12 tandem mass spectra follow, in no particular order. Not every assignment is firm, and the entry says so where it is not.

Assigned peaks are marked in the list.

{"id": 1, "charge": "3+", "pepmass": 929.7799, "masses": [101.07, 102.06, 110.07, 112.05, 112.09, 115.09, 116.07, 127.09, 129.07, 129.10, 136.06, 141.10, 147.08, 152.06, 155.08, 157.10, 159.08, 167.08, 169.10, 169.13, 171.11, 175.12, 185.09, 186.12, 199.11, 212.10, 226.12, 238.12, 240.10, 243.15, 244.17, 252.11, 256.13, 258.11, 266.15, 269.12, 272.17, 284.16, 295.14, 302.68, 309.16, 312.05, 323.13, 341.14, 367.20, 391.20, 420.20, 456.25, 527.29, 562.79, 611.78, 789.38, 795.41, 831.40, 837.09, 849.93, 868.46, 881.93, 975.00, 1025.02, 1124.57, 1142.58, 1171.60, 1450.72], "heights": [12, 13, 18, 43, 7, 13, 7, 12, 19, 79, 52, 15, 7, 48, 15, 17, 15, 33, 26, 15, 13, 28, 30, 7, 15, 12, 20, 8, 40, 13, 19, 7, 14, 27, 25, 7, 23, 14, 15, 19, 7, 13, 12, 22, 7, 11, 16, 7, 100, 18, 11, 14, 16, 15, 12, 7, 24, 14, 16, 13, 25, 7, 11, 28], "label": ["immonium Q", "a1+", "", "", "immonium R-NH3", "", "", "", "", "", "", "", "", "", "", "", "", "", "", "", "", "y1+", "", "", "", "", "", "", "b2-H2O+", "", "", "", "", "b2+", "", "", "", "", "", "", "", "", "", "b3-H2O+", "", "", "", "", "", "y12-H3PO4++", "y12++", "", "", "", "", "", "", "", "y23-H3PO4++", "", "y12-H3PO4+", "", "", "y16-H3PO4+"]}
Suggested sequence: EQTPSVVGAGAGGKPGTAPPS[Phospho]EVGGSTVGR
Probability correct: 0.40
Other candidates: EQTPSVVGAGAGGKPGTAPPSEVGGS[Phospho]TVGR (0.10); EQTPSVVGAGAGGKPGTAPPSEVGGST[Phospho]VGR (0.05)
The peaks do not settle the modification site.

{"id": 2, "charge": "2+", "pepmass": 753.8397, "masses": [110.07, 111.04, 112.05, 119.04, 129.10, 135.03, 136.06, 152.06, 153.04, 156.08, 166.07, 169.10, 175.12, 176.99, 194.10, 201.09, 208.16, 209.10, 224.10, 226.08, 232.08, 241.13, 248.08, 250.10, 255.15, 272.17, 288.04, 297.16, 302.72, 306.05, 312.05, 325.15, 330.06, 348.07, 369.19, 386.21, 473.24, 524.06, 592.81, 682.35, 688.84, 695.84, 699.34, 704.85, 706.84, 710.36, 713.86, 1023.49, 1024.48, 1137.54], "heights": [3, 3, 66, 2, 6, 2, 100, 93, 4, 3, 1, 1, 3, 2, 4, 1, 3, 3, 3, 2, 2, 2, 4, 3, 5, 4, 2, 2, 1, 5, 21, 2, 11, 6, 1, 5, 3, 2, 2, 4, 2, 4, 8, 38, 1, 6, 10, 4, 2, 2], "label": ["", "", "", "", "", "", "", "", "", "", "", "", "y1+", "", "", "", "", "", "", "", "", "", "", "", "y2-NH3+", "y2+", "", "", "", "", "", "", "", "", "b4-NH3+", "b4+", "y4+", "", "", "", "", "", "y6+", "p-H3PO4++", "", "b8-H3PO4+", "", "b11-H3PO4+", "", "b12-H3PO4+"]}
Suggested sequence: GATRPSAS[Phospho]PESNPR
Probability correct: 0.70
Other candidates: GATRPS[Phospho]ASPESNPR (0.15)
The peaks do not settle the modification site.

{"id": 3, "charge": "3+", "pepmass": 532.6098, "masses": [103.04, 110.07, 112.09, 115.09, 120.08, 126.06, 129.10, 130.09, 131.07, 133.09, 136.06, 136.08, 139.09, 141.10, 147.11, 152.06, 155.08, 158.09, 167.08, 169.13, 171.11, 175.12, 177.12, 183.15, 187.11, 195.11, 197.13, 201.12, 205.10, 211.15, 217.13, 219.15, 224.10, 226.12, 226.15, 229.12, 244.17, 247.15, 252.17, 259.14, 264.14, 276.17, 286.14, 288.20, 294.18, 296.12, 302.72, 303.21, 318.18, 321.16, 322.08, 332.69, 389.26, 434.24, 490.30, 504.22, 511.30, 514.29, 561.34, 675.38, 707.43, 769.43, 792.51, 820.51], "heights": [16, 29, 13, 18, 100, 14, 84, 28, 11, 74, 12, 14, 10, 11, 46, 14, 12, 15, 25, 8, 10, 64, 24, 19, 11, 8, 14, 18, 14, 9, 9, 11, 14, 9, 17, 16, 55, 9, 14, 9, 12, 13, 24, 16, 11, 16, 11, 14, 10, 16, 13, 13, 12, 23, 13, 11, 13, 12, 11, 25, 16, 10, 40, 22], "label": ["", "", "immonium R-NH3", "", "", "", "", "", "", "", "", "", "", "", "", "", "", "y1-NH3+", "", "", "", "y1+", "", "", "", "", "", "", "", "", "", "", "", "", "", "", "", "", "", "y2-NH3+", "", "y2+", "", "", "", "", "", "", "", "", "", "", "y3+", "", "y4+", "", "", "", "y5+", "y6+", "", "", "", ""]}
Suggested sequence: QLATNS[Phospho]LLNATLTR
Probability correct: 0.55
Other candidates: QLAT[Phospho]NSLLNATLTR (0.30)
The peaks do not settle the modification site.

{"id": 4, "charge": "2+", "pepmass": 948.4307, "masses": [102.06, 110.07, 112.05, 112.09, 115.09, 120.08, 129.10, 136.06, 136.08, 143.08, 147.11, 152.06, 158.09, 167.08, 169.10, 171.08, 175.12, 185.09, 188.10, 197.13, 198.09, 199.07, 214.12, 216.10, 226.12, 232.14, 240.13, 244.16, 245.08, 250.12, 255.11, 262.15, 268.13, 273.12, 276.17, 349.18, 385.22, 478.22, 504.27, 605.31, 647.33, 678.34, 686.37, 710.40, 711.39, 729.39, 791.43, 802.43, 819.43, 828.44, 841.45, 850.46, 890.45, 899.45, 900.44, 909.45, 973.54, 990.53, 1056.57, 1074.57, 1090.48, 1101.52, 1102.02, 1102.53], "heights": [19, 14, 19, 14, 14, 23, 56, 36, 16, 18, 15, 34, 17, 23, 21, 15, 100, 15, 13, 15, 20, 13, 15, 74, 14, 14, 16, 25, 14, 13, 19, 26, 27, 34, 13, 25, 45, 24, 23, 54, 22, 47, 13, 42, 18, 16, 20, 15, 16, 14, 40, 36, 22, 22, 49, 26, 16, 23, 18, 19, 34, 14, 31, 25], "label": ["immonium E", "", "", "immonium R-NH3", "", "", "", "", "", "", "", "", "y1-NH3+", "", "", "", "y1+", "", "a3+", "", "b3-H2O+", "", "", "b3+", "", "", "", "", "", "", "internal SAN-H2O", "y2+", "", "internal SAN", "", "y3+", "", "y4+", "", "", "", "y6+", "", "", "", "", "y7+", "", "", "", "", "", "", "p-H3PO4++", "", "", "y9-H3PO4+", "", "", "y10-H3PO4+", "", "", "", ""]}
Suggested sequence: GSANVS[Phospho]KTS[Phospho]LISIESSR
Probability correct: 0.90
Other candidates: GSANVS[Phospho]KT[Phospho]SLISIESSR (0.05)
The peaks do not settle the modification site.

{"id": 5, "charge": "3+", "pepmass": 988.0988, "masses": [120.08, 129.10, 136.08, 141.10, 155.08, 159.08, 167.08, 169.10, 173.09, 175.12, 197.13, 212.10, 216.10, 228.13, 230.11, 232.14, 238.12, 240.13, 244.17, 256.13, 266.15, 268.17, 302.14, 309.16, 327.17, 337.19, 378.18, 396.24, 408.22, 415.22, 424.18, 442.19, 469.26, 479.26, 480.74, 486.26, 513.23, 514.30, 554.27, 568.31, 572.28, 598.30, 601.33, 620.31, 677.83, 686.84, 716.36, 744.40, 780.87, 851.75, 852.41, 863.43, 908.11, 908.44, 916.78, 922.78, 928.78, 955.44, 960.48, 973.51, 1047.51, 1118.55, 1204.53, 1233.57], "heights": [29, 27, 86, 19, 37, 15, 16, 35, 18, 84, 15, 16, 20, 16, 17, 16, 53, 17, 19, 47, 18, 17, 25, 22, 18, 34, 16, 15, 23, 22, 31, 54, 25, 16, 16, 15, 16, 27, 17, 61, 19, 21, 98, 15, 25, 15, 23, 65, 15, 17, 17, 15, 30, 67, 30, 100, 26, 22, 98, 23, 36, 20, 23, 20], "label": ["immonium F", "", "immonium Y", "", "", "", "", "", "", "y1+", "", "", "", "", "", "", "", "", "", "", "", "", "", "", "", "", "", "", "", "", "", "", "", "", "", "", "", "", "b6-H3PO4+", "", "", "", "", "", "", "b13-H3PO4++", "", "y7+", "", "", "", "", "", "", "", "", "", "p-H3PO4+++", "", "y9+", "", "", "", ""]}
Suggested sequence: SGS[Phospho]PSRPVYRTSDEFY[Phospho]TQPASSLNR
Probability correct: 0.10
Other candidates: S[Phospho]GSPSRPVYRTSDEFY[Phospho]TQPASSLNR (0.10); SGSPSRPVYRTS[Phospho]DEFY[Phospho]TQPASSLNR (0.05); SGSPS[Phospho]RPVYRTSDEFY[Phospho]TQPASSLNR (0.05)
The peaks do not settle the modification site.

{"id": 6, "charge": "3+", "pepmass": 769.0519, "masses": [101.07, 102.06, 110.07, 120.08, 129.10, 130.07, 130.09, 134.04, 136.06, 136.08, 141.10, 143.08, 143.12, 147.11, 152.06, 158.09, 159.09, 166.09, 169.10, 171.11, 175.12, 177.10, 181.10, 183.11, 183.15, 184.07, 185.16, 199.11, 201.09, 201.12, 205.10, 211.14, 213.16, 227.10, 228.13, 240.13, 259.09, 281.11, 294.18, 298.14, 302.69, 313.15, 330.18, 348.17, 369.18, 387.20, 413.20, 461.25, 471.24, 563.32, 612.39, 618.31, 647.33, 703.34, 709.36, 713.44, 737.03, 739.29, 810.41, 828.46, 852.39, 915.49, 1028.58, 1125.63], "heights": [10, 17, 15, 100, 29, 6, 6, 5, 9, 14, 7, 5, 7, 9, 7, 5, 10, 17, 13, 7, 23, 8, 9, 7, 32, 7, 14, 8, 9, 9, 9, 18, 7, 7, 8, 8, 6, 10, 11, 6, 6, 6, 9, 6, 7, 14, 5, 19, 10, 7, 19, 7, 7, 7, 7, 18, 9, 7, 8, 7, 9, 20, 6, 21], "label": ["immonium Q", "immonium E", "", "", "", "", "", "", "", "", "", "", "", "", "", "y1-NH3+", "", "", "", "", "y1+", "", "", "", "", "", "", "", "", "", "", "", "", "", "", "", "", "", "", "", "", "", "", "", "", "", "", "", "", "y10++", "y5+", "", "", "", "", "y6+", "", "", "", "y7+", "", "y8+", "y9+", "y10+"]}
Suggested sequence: GSSS[Phospho]EAQQIVLPLSDTPIINR
Probability correct: 0.35
Other candidates: GSS[Phospho]SEAQQIVLPLSDTPIINR (0.30); GS[Phospho]SSEAQQIVLPLSDTPIINR (0.25)
The peaks do not settle the modification site.

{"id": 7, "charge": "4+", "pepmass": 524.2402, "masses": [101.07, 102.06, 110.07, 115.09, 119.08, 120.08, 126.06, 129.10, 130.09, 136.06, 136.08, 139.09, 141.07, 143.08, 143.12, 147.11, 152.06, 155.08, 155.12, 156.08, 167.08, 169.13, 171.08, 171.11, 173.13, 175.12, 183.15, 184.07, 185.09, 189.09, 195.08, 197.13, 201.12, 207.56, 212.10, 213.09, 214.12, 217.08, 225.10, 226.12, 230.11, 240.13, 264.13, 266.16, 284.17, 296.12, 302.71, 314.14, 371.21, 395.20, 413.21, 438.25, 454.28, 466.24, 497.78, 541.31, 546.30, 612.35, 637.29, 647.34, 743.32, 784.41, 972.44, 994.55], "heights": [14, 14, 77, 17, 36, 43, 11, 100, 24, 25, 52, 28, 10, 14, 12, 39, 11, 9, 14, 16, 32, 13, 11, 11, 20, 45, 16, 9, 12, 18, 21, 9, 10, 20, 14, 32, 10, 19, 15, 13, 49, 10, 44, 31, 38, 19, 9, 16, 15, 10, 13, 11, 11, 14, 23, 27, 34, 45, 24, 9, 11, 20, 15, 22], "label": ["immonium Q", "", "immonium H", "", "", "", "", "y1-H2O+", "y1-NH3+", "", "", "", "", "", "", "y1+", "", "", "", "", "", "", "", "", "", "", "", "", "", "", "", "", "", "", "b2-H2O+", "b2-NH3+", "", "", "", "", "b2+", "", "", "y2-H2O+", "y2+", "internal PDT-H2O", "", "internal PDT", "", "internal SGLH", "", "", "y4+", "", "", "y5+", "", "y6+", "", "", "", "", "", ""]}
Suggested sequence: TQIKDSDS[Phospho]DPDTVASGLHK
Probability correct: 0.45
Other candidates: TQIKDS[Phospho]DSDPDTVASGLHK (0.35); TQIKDSDSDPDT[Phospho]VASGLHK (0.05)
The peaks do not settle the modification site.

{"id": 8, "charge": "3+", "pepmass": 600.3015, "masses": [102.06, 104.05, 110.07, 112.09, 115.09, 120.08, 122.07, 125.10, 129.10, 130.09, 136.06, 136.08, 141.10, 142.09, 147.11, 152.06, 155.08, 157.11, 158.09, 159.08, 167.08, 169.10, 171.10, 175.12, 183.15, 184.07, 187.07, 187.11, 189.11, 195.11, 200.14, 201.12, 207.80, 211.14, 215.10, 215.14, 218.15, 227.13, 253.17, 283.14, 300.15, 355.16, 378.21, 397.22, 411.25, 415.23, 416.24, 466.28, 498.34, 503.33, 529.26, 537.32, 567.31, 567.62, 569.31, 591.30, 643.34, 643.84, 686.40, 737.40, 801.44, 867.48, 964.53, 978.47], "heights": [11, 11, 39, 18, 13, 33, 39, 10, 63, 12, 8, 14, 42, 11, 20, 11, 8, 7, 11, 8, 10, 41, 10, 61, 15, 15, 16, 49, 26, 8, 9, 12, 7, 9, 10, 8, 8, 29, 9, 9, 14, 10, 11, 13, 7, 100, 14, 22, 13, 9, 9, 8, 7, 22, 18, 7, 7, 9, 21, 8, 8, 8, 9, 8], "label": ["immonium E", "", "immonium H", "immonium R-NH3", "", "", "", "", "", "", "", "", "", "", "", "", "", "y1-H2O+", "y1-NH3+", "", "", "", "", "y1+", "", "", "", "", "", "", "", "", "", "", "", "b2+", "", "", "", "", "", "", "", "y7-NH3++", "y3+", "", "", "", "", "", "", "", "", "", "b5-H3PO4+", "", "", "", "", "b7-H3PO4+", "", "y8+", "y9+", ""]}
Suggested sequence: TLRES[Phospho]PAPGSAQLHVR
Probability correct: 0.85

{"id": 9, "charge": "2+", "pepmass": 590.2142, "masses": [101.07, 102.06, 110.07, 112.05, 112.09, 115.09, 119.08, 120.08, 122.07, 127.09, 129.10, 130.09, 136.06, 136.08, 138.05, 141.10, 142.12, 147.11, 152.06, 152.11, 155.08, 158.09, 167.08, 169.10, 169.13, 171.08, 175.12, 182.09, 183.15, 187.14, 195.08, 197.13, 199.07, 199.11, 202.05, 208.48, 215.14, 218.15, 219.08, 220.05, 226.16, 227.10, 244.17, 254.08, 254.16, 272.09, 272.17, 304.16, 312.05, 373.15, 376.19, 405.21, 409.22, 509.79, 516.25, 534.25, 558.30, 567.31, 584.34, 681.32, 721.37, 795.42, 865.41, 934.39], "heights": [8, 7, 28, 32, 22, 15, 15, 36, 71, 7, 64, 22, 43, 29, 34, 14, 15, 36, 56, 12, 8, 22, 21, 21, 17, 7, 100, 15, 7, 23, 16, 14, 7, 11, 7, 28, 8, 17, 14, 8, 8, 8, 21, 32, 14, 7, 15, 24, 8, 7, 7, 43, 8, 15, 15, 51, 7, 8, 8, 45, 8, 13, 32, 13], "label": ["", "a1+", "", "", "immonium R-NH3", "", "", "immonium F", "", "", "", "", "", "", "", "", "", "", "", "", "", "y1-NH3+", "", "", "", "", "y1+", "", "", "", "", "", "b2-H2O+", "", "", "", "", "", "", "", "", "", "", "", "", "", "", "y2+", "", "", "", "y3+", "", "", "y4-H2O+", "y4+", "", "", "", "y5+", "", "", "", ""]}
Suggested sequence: [Acetyl]-SSS[Phospho]DFETER
Probability correct: 0.50
Other candidates: [Acetyl]-SS[Phospho]SDFETER (0.35); [Acetyl]-S[Phospho]SSDFETER (0.10)
The peaks do not settle the modification site.

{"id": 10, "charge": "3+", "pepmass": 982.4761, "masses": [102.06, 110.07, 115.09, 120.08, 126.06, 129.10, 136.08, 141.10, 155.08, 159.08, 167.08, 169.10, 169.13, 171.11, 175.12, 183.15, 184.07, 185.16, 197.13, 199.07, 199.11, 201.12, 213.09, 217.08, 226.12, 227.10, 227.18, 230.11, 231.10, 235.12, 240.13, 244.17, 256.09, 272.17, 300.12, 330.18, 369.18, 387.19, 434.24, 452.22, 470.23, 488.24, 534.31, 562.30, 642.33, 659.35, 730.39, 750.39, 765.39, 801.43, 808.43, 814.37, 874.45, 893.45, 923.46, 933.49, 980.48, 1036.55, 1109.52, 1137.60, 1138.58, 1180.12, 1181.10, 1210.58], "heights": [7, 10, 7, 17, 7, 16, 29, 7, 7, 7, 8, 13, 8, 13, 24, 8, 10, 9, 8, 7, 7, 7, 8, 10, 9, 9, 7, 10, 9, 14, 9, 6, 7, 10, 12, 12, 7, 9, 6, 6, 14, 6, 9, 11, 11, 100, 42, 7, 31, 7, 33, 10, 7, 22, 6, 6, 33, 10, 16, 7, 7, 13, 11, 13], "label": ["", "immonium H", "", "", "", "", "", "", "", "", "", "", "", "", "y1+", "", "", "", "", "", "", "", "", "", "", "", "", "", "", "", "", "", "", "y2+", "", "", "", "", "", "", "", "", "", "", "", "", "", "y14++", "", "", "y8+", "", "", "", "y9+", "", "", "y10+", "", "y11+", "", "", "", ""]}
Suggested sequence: GRDNSVGSQS[Phospho]PAPLPHQTLDPTSPPGPR
Probability correct: 0.50
Other candidates: GRDNS[Phospho]VGSQSPAPLPHQTLDPTSPPGPR (0.20); GRDNSVGS[Phospho]QSPAPLPHQTLDPTSPPGPR (0.15)
The peaks do not settle the modification site.
Likely co-fragmented peptide: LGTDTPPVRPVS[Phospho]AYSLTESYAPGAGTTR [z=3] - 171.11: b2+; 387.19: b4+; 434.24: y4+; 488.24: b5+; 562.30: y6+; 659.35: y7+; 730.39: y8+; 893.45: y9+; 980.48: y10+; 1109.52: y11+; 1210.58: y12+

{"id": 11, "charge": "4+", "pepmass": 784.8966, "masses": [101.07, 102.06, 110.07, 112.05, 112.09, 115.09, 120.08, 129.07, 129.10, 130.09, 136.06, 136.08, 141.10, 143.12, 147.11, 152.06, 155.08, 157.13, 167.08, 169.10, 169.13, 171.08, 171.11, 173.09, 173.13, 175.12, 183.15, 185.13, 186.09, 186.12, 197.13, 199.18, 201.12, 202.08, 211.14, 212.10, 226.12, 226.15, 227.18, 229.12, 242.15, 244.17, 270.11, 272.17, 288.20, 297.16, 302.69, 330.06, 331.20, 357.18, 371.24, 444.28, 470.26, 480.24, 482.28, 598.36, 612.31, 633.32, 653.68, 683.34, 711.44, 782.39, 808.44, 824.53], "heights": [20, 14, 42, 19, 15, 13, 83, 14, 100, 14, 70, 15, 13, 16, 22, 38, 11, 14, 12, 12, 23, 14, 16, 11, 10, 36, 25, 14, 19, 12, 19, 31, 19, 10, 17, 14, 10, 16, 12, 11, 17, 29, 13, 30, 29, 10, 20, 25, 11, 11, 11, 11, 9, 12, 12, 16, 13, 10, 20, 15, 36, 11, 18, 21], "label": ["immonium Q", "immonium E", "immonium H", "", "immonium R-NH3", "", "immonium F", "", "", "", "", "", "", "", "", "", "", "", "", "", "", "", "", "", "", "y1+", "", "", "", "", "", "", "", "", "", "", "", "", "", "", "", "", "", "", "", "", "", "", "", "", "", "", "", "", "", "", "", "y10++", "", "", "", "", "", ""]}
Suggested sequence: KTSKT[Phospho]PLPVIDLGPGDATPNPFHLQEQR
Probability correct: 0.25
Other candidates: KTSKTPLPVIDLGPGDAT[Phospho]PNPFHLQEQR (0.20); KTS[Phospho]KTPLPVIDLGPGDATPNPFHLQEQR (0.10)
The peaks do not settle the modification site.

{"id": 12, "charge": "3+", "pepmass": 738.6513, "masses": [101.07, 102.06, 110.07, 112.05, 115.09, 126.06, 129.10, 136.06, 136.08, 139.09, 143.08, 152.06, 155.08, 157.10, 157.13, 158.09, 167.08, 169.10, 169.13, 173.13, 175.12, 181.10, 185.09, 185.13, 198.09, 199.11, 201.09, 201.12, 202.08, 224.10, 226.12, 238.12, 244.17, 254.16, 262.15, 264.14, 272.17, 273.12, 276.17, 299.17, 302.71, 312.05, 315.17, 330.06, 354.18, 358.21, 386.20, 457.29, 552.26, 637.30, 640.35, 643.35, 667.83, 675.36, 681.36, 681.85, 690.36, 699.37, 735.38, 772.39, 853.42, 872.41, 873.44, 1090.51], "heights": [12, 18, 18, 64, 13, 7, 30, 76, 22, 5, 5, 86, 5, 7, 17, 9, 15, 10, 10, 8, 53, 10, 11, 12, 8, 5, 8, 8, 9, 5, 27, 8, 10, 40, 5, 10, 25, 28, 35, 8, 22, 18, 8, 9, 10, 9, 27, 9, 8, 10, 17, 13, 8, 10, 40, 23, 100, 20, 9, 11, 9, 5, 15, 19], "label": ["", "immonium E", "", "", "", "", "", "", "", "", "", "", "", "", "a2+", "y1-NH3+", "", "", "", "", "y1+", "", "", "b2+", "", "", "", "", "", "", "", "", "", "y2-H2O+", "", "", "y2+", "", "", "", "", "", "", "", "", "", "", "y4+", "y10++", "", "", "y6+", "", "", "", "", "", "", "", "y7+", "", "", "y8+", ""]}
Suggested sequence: LAS[Phospho]TAEEAEETETEGEGKPR
Probability correct: 0.40
Other candidates: LAST[Phospho]AEEAEETETEGEGKPR (0.35); LASTAEEAEET[Phospho]ETEGEGKPR (0.15)
The peaks do not settle the modification site.

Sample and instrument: This one is from Neurospora crassa. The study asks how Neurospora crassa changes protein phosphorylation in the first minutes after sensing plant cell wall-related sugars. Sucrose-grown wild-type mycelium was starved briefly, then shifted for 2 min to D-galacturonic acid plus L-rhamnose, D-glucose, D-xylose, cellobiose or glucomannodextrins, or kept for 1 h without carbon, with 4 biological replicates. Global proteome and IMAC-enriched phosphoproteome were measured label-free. The proteins were cleaved with trypsin. Measured on Q Exactive.